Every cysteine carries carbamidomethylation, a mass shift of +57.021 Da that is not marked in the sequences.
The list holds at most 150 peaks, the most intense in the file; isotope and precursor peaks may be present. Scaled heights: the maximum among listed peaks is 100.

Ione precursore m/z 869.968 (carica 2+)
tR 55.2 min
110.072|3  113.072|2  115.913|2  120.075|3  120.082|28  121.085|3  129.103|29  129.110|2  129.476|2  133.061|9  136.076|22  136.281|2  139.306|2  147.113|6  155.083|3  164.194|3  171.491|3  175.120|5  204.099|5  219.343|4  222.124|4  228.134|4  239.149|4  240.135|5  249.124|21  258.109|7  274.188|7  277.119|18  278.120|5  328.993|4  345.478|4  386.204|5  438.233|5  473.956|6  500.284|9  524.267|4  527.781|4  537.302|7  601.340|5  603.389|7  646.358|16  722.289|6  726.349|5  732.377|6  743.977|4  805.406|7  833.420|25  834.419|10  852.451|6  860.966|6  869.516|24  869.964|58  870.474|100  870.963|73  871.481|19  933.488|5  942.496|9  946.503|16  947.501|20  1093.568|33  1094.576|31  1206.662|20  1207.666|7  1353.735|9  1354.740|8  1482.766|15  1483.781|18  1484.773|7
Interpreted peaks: y1 +R 175.120, y2 +V 274.188, y4 +PE 500.284, y6 +TM 732.377, y7 +T 833.420, y8 +L 946.503, y9 +F 1093.568, y10 +L 1206.662, y11 +F 1353.735, y12 +E 1482.766, b3 +KQE 386.204, b5 +FL 646.358, b2-H2O 239.149, b2-NH3 240.135, precursor-H2O++ 860.966, precursor++ 869.964, internal EF-CO 249.124, internal QE 258.109, internal EF 277.119, F immonium 120.082, F immonium iso1 121.085, internal EF iso1 278.120, y7 iso1 834.419, y9 iso1 1094.576, y10 iso1 1207.666, y11 iso1 1354.740, y12 iso1 1483.781, y12 iso2 1484.773
Match: KQEFLFLTTMPEVR
Match confidence: secure
Lower-ranked matches: none close
Formula: C80H127N19O22S
Monoisotopic mass: 1737.9124 Da
Matched intensity: 48%
Bonds covered: 10 of 13
Protein's organism: Homo sapiens
Measured neutral mass: 1737.921 Da
Stretches of unproven order: K1-Q2, T9-M10, P11-E12

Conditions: The sample was obtained from Homo sapiens. Fragmentation used: HCD.